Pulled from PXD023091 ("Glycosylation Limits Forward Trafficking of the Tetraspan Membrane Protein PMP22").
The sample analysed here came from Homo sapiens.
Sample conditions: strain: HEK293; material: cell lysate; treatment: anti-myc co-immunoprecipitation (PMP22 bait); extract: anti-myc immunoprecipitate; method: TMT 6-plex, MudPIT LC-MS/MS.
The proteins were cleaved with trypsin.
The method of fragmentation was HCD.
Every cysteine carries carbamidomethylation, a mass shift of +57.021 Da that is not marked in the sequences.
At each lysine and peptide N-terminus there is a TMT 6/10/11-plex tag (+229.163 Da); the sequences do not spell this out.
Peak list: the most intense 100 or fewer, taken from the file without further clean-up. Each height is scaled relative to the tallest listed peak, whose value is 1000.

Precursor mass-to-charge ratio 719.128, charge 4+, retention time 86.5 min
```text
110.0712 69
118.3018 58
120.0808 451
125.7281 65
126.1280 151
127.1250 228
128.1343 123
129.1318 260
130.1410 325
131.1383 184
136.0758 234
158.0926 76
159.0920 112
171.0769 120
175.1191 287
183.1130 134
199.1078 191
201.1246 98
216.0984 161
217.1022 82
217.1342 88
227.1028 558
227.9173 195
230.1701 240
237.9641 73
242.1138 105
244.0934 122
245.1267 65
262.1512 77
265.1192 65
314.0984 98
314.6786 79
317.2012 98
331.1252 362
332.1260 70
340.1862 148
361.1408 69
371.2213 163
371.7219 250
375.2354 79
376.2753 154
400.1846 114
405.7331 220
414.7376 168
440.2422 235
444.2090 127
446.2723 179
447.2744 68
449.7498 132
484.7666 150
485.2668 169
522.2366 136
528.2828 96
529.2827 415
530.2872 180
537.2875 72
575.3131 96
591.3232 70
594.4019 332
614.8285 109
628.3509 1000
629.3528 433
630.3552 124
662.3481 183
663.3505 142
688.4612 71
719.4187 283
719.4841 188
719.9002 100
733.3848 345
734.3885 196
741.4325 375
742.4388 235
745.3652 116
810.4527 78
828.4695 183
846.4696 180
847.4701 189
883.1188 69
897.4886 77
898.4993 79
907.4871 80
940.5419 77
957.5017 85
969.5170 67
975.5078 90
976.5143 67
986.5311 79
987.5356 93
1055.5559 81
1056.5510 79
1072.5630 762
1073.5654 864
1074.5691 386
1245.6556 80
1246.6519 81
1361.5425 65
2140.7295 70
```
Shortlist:
#1 SPDVISSASTALSQDIPEIASEALSR (firm, 99%)
Modified residues: only the fixed ones; Chemical formula: C119[13C]4H206N31[15N]O46; Calculated monoisotopic mass: 2872.4869 Da; Bond coverage: 18 of 25; Protein's organism: Homo sapiens; Precursor neutral mass: 2872.483 Da
What each peak is:
y1 +R 175.12
y2 +S 262.15
y3 +L 375.24
y4 +A 446.27
y5 +E 575.31
y6 +S 662.35
y7 +A 733.38
y8 +I 846.47
y9 +E 975.51
y10 +P 1072.56
b1 +S 317.20
b3 +PD 529.28
b4 +V 628.35
b5 +I 741.43
b6 +S 828.47
b8 +SA 986.53
b9 +S 1073.57
b11 +TA 1245.66
y1-17 158.09
y2-17 245.13
y9-18 957.50
b6-18 810.45
b7-18 897.49
b9-18 1055.56
int. IS-18 183.11
int. PE-28 199.11
int. IS 201.12
int. SQ 216.10
int. PE 227.10
int. QD 244.09
int. SQD 331.13
int. IPE 340.19
int. LSQD 444.21
whole tag 230.17
reporter 126.13
reporter 127.13
reporter 128.13
reporter 129.13
reporter 130.14
reporter 131.14
int. SQD isotope 332.13
y4 isotope 447.27
b3 isotope 530.29
b4 isotope 629.35
b4 2nd isotope 630.36
y6 isotope 663.35
y7 isotope 734.39
b5 isotope 742.44
y8 isotope 847.47
b7-18 isotope 898.50
y9 isotope 976.51
b8 isotope 987.54
b9-18 isotope 1056.55
b9 isotope 1074.57
b11 isotope 1246.65